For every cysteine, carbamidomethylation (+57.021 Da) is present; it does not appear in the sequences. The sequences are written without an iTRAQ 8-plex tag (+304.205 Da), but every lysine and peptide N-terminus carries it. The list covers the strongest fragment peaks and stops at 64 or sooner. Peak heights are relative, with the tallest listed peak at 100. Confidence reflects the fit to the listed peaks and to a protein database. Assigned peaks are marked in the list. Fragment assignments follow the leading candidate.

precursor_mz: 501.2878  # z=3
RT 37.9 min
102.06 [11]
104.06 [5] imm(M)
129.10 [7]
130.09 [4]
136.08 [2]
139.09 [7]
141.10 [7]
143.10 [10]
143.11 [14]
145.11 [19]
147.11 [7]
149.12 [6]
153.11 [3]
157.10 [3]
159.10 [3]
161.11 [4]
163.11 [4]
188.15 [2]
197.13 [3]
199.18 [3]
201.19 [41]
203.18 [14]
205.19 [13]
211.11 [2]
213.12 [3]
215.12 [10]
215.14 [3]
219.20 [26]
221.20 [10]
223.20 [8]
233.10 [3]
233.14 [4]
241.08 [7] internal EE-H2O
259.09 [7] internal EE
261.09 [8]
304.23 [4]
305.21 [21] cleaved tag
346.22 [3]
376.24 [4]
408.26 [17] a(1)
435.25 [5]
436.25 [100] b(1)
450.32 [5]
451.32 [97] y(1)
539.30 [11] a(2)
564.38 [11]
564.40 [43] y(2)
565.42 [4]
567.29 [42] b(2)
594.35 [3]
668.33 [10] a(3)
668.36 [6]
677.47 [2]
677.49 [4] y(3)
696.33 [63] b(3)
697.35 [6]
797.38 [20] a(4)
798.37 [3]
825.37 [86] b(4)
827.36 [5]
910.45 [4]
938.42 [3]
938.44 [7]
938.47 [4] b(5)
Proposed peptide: MMEEILK 99%
Calculated mass: 1500.8505 Da; Error: -6.0 ppm; Bond coverage: 6 of 6; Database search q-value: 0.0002; Source protein: Fibrinogen C-terminal domain-containing protein (FGG, A0ABI7YZQ5); Stretches of unproven order: none

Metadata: The sample originates from Felis catus. The sample: time: 7 days post-infection. The protease used was trypsin. Spectrometer: TripleTOF 5600.